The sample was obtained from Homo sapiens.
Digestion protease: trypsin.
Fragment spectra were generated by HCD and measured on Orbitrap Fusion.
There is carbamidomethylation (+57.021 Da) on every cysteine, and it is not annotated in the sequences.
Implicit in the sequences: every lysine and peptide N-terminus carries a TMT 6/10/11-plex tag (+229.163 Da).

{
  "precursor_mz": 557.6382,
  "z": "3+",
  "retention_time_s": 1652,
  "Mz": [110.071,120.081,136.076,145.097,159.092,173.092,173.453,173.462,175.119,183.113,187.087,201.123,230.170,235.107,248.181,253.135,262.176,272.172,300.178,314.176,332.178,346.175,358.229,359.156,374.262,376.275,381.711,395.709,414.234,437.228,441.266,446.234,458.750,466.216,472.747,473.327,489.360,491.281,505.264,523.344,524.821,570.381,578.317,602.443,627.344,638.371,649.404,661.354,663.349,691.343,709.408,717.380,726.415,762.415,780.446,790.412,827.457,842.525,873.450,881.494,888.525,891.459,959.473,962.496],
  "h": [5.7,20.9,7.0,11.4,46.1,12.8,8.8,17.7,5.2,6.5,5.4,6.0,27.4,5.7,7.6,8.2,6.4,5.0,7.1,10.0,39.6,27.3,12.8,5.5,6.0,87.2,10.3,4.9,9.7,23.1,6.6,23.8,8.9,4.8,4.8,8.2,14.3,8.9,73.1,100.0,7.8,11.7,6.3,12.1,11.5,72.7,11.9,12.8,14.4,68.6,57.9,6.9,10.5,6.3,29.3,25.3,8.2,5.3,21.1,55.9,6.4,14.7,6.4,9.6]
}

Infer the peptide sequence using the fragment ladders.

Precursor record: m/z 557.6382 | charge 3+ | neutral mass 1669.893 Da.

y ladder from the C-terminus, baseline water + proton = 19.018:
y1 376.275: +357.257 = K(+229.16)
y2 523.344: +147.069 = F
y3 638.371: +115.027 = D
y4 709.408: +71.037 = A
y5 780.446: +71.038 = A
y6 881.494: +101.048 = T
Gap between the last y ion and the whole peptide (MH+): 789.41 = a gap, left open

b ions: N-terminus first, starting mass one proton (1.007):
b1 358.229: +357.222 = Q with the terminal +229.16
b2 505.264: +147.035 = M(+15.99)
b3 691.343: +186.079 = W
b4 790.412: +99.069 = V
b5 891.459: +101.047 = T
b6 962.496: +71.037 = A

It matches QM[+15.9949]WVTAADFK, which is 1669.890 Da by calculation.

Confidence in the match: 0.99
Matched peaks: [(376.275, "y1 +K"), (523.344, "y2 +F"), (262.176, "y2++"), (638.371, "y3 +D"), (709.408, "y4 +A"), (780.446, "y5 +A"), (881.494, "y6 +T"), (358.229, "b1 +Q"), (505.264, "b2 +M[+15.9949]"), (691.343, "b3 +W"), (790.412, "b4 +V"), (891.459, "b5 +T"), (962.496, "b6 +A"), (441.266, "b2-CH4SO"), (627.344, "b3-CH4SO"), (726.415, "b4-CH4SO"), (827.457, "b5-CH4SO"), (873.450, "b5-H2O"), (663.349, "a3"), (762.415, "a4"), (145.097, "int(TA-CO)"), (173.092, "int(TA)"), (183.113, "int(VT-H2O)"), (201.123, "int(VT)"), (359.156, "int(TAAD)"), (120.081, "imm F"), (159.092, "imm W"), (230.170, "cleaved tag")]